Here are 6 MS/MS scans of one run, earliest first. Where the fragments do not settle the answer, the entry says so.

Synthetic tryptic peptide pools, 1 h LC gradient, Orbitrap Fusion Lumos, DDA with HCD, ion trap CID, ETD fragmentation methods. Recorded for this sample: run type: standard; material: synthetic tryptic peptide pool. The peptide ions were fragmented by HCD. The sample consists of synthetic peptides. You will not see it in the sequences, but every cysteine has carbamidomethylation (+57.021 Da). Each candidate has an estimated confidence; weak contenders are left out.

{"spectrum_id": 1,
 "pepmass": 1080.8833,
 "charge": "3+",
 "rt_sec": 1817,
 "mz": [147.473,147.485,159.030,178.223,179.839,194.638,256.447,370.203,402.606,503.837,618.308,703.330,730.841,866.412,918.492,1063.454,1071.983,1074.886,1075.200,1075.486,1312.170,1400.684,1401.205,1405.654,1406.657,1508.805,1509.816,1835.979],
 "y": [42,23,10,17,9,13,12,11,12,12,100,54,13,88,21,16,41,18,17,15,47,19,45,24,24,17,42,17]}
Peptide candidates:
1) LQQAPNQPKIYVQ[Deamidated]PQTPQSQM[Oxidation]SLPASSEK | doubtful
2) LQQAPN[Deamidated]QPKIYVQPQTPQSQM[Oxidation]SLPASSEK | doubtful
3) LQQAPNQ[Deamidated]PKIYVQPQTPQSQM[Oxidation]SLPASSEK | doubtful
What each peak is for the leading candidate: 370.203 -> b3, 618.308 -> y6, 703.330 -> y13^2, 866.412 -> y16^2, 918.492 -> b16^2, 1074.886 -> parent-H2O^3, 1075.200 -> parent-NH3^3, 1075.486 -> y10-H2O, 1312.170 -> b23^2, 1400.684 -> y25^2, 1401.205 -> y25^2 M+1, 1405.654 -> y13, 1406.657 -> y13 M+1, 1509.816 -> b13, 1835.979 -> b16

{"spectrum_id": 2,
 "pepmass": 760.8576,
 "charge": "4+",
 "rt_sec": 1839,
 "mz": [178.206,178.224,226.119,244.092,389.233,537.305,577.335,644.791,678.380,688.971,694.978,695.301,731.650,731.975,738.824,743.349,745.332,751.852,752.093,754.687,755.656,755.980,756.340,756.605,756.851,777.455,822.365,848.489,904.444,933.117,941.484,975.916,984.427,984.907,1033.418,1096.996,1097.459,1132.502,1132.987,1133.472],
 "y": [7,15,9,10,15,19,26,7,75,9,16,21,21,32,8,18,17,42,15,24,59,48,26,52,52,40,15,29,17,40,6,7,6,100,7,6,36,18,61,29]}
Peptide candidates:
1) QSEDRVELDSQSPHDEDPQAVTYAPVK | fairly confident
Formula: C128H198N36O50 | Precursor error: -1.5 ppm | Intensity explained: 42% | Bonds covered: 7 of 26 | Cleavage: one end was not made by the enzyme | Order not fixed by the main ion series: Q1-S10, Q11-D17, Y23-K27
What each peak is: 389.233 -> y7^2, 537.305 -> y10^2, 577.335 -> y5, 678.380 -> y6, 688.971 -> b18^3, 731.650 -> b19^3, 731.975 -> b19^3 M+1, 756.340 -> parent-H2O^4, 756.605 -> parent-NH3^4, 756.851 -> parent-NH3^4 M+1, 777.455 -> y7, 848.489 -> y8, 941.484 -> y17^2, 975.916 -> b17-NH3^2, 984.427 -> b17^2, 1096.996 -> b19^2, 1132.502 -> b20^2

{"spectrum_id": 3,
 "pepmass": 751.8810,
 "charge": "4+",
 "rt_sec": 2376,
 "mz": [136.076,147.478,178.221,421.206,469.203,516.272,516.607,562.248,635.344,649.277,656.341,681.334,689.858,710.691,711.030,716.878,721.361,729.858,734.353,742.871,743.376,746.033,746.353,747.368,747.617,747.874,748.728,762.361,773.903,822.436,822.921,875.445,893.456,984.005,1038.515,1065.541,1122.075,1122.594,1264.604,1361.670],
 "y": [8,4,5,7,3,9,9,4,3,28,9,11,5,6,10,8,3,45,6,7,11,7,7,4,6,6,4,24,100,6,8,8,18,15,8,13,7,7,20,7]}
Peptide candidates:
1) PAPKLALPGHAESYNPPPEYLLSEEER | fairly confident
Formula: C136H206N34O43 | Precursor error: -1.0 ppm | Intensity explained: 82% | Bonds covered: 10 of 26 | Cleavage: one end was not made by the enzyme | Order not fixed by the main ion series: P1-S13, P18-E19, E24-R27
What each peak is: 136.076 -> imm(Y), 421.206 -> int. PPPE, 516.272 -> b15^3, 516.607 -> b15^3 M+1, 562.248 -> y4, 635.344 -> b13^2, 649.277 -> y5, 656.341 -> b19^3, 681.334 -> y11^2, 710.691 -> b20^3, 711.030 -> b20^3 M+1, 716.878 -> b14^2, 729.858 -> y12^2, 747.368 -> parent-H2O^4, 747.617 -> parent-NH3^4, 747.874 -> parent-NH3^4 M+1, 762.361 -> y6, 773.903 -> b15^2, 822.436 -> b16^2, 875.445 -> y7, 984.005 -> b19^2, 1038.515 -> y8, 1065.541 -> b20^2, 1122.075 -> b21^2, 1122.594 -> b21^2 M+1, 1264.604 -> y10, 1361.670 -> y11

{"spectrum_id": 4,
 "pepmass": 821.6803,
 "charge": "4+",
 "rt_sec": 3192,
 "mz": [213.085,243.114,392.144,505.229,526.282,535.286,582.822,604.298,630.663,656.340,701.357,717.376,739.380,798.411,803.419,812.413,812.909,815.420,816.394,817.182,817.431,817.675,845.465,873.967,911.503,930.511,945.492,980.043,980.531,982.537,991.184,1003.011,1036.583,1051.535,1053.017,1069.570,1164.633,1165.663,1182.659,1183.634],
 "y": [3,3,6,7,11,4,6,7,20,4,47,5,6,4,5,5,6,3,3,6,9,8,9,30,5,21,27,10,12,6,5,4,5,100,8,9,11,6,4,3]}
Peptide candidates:
1) AEIAHLYIASLPDPQEATACLELKFNQIK | fairly confident
Formula: C148H235N37O45S | Precursor error: -1.1 ppm | Intensity explained: 62% | Bonds covered: 7 of 28 | Cleavage: one end was not made by the enzyme | Order not fixed by the main ion series: A1-Y7, P14-K29
What each peak is: 213.085 -> int. PD, 526.282 -> b10-H2O^2, 535.286 -> b10^2, 582.822 -> b11-H2O^2, 630.663 -> y16^3, 701.357 -> y18^3, 798.411 -> b7, 817.182 -> parent-H2O^4, 817.431 -> parent-NH3^4, 817.675 -> parent-NH3^4 M+1, 911.503 -> b8, 945.492 -> y16^2, 982.537 -> b9, 1003.011 -> y17^2, 1051.535 -> y18^2, 1069.570 -> b10, 1164.633 -> b11-H2O, 1182.659 -> b11

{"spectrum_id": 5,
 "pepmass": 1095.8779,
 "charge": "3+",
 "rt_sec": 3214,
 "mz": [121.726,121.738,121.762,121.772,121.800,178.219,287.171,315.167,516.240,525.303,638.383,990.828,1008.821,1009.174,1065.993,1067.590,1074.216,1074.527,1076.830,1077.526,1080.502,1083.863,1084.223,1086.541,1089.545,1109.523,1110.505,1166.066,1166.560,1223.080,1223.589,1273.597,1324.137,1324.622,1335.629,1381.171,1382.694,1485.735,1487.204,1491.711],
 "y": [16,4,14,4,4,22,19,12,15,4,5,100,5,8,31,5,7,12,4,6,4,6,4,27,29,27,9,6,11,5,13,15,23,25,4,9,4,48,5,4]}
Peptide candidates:
1) GSGIPLLTTNLSPQCLSLLHAM[Oxidation]VAYDPDER picked at isotope +1 | leaning
2) GSGIPLLTTN[Deamidated]LSPQCLSLLHAM[Oxidation]VAYDPDER | doubtful
What each peak is for the leading candidate: 287.171 -> a4, 315.167 -> b4, 516.240 -> y4, 525.303 -> b6, 638.383 -> b7, 1065.993 -> y18^2, 1067.590 -> b11, 1074.216 -> parent-CH4SO^3, 1077.526 -> y19-CH4SO^2, 1089.545 -> parent-H2O^3, 1109.523 -> y19^2, 1166.066 -> y20^2, 1166.560 -> y20^2 M+1, 1223.080 -> y21^2, 1223.589 -> y21^2 M+1, 1273.597 -> y22^2, 1324.137 -> y23^2, 1324.622 -> y23^2 M+1, 1485.735 -> y26^2

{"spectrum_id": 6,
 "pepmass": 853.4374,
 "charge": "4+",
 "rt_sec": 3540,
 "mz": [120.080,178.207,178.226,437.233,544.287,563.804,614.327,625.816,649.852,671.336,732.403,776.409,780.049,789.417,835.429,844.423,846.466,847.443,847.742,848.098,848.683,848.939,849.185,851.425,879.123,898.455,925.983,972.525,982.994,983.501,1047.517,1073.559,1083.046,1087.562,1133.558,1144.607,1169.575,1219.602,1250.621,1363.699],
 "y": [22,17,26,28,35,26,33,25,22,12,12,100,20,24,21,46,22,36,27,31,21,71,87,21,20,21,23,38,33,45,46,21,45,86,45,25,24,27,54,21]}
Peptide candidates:
1) KNWFSLPVTATAENCILTIYPYMAIHLDK picked at isotope +1 | fairly confident
Formula: C158H241N37O43S2 | Intensity explained: 74% | Bonds covered: 13 of 28 | Order not fixed by the main ion series: K1-L6, C15-I16, L17-T18, P21-K29
What each peak is: 120.080 -> imm(F), 437.233 -> b7^2, 544.287 -> y9^2, 563.804 -> b10-H2O^2, 614.327 -> b11-H2O^2, 625.816 -> y10^2, 649.852 -> b12-H2O^2, 776.409 -> b6, 789.417 -> y13^2, 848.683 -> parent-H2O^4, 848.939 -> parent-NH3^4, 849.185 -> parent-NH3^4 M+1, 925.983 -> y15^2, 972.525 -> b8, 982.994 -> y16^2, 983.501 -> y16^2 M+1, 1047.517 -> y17^2, 1073.559 -> b9, 1083.046 -> y18^2, 1087.562 -> y9, 1133.558 -> y19^2, 1144.607 -> b10, 1219.602 -> y21^2, 1250.621 -> y10, 1363.699 -> y11